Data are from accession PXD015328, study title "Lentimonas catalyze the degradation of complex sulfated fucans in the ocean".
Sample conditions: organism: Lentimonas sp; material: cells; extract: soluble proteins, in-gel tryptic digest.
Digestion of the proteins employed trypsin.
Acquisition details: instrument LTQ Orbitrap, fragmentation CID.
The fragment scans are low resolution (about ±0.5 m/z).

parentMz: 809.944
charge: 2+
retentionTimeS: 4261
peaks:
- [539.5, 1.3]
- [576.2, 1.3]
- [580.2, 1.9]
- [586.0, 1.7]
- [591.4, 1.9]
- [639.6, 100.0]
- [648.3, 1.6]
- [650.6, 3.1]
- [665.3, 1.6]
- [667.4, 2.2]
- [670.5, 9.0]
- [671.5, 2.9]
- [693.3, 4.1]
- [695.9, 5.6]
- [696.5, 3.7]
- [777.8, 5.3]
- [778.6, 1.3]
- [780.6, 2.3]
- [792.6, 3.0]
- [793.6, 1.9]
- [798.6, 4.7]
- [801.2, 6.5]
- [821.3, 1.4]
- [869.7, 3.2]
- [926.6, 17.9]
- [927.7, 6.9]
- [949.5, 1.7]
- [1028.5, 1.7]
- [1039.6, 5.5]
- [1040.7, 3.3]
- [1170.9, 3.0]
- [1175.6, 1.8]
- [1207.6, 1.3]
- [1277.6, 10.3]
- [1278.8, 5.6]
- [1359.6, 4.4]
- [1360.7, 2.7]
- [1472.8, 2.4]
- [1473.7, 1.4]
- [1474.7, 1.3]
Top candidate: YGVQ[+0.9840]MIGAKPEAIIK (confidence 95%)
PTMs: deamidation on Q4
Calculated monoisotopic mass: 1617.8800 Da
Cleavages seen: 10 of 14
Residues whose order the peaks leave open: Y1-V3, P10-E11, A12-I13
Peak labels: 670.5: y6 | 798.6: y7 | 869.7: y8 | 926.6: y9 | 1039.6: y10 | 1170.9: y11 | 650.6: y12²⁺ | 693.3: b6 | 949.5: b9 | 1175.6: b11 | 1359.6: b13 | 1472.8: b14 | 780.6: y7-H2O | 801.2: parent-H2O²⁺ | 671.5: y6 13C | 927.7: y9 13C | 1040.7: y10 13C | 1360.7: b13 13C | 1473.7: b14 13C